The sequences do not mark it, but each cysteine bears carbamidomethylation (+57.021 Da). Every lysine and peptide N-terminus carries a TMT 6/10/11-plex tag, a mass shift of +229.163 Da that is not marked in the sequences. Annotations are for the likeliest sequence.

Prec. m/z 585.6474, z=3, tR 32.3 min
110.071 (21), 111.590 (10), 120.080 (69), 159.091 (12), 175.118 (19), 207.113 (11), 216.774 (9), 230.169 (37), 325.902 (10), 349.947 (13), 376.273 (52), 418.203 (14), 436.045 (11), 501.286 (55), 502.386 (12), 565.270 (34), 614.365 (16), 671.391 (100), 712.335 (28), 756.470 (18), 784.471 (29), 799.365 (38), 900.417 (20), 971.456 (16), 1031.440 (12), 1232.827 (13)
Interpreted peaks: 671.391 b5, 120.080 F immonium, 501.286 b3, 799.365 y6, 230.169 intact tag, 565.270 y4, 784.471 b6, 712.335 y5, 900.417 y7, 175.118 y1, 971.456 y8, 614.365 b4, 418.203 y3
ID: VGN(deam)LGLATSFFNER
Confidence in the match: strong
Mods: deamidation on N3 | Error: +0.1 ppm | Backbone bonds with an ion: 10 of 13 | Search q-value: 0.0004

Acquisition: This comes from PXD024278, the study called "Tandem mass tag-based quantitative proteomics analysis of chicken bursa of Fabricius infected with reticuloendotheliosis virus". The sample is from Gallus gallus. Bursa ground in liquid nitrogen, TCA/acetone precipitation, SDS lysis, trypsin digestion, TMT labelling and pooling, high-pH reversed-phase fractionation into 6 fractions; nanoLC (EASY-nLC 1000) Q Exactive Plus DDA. Sample details: strain: specific-pathogen-free chicken; material: bursa of Fabricius; fraction: 8. Digestion: trypsin. Tandem mass spectra were obtained on Q Exactive Plus by means of HCD fragmentation.